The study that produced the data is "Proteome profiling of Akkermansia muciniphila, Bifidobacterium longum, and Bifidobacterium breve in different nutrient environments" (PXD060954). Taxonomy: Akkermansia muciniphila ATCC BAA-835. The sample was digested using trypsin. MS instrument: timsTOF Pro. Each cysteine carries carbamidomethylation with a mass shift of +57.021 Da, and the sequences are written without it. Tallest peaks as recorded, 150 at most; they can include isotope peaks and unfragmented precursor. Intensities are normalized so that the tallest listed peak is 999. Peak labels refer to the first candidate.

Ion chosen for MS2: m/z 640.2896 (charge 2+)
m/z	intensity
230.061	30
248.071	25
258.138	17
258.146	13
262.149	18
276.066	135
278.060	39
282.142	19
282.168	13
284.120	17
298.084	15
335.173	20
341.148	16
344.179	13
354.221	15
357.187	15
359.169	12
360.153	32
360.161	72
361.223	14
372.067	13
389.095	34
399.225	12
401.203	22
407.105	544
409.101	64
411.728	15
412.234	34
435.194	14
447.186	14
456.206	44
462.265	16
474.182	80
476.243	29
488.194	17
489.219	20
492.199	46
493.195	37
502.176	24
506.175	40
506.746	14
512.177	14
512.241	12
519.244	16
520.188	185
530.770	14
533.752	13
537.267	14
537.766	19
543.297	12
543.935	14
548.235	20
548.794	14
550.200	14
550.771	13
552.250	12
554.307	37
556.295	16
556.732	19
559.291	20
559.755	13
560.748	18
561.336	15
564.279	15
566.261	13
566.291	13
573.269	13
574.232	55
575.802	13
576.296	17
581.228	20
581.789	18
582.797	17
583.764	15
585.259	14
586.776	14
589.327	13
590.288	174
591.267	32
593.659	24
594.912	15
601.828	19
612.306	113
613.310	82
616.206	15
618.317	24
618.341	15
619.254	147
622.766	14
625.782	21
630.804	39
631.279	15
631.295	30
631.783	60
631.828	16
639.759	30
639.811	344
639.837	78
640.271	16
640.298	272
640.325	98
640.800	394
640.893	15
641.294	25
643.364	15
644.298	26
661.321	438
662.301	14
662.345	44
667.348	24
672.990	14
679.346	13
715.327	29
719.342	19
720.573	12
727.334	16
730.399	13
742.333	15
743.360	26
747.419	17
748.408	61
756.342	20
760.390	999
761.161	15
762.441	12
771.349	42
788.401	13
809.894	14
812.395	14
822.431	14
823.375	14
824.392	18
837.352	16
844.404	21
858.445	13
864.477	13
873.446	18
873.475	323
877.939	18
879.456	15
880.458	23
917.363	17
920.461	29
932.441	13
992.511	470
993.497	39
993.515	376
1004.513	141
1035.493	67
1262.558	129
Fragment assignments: 248.071 (a2), 262.149 (y2), 276.066 (b2), 361.223 (y3), 389.095 (b3-H2O), 407.105 (b3), 476.243 (y4), 502.176 (b4-H2O), 520.188 (b4), 573.269 (y5-NH3), 590.288 (y5), 619.254 (b5), 631.279 (precursor-H2O²⁺), 631.783 (precursor-NH3²⁺), 644.298 (y6-NH3), 661.321 (y6), 743.360 (y7-NH3), 760.390 (y7), 873.475 (y8), 1004.513 (y9)
Proposed peptide: CDMIVANDVSR
Probability correct: 99%
Formula: C50H86N16O19S2
Precursor mass error: -3.9 ppm
Explained intensity: 41%
Cleavages seen: 8 of 10
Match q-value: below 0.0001
Source protein: Phosphopantothenate--cysteine ligase (Amuc_0471, B2UNT9)
Protein positions: 159-169
Measured neutral mass: 1278.565 Da
Residues whose order the peaks leave open: C1-D2, S10-R11